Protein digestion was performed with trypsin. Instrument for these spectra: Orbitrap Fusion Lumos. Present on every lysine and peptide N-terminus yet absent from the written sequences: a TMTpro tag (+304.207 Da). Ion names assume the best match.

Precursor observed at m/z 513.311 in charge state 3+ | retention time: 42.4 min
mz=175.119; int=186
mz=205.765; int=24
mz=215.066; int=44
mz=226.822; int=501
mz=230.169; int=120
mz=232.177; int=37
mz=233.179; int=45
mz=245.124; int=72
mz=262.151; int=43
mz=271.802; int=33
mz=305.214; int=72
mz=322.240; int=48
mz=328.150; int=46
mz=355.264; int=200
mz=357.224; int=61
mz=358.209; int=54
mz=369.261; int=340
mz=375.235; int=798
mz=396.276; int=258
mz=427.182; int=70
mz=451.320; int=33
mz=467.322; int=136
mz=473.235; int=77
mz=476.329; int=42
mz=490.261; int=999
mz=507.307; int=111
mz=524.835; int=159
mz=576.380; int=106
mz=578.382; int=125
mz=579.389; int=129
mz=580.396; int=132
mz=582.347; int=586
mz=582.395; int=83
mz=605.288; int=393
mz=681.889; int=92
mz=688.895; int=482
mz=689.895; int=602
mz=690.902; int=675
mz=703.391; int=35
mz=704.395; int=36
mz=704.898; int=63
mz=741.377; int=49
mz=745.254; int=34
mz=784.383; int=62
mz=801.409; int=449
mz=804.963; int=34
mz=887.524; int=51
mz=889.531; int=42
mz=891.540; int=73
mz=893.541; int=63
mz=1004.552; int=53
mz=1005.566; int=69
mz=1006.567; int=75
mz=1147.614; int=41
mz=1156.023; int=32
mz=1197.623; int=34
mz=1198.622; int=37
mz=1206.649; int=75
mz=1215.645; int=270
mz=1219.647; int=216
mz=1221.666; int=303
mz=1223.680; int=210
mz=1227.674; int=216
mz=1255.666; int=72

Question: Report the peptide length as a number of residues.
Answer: The peptide is 8 residues long.

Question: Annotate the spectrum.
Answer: 175.119 y1 +R, 262.151 y2 +S, 375.235 y3 +L, 490.261 y4 +D, 605.288 y5 +N(deam), 801.409 y7 +PV, 369.261 b1 2+ +K, 467.322 b3 2+ +PV, 524.835 b4 2+ +N(deam), 582.347 b5 2+ +D, 245.124 y2-NH3, 357.224 y3-H2O, 358.209 y3-NH3, 473.235 y4-NH3, 784.383 y7-NH3, 507.307 prec-H2O 3+, 427.182 int PVN(deam)D, 305.214 cleaved tag

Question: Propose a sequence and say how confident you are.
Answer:
* KPVN(deam)DLSR (prob. 99%)

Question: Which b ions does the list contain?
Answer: b1, b3, b4 and b5.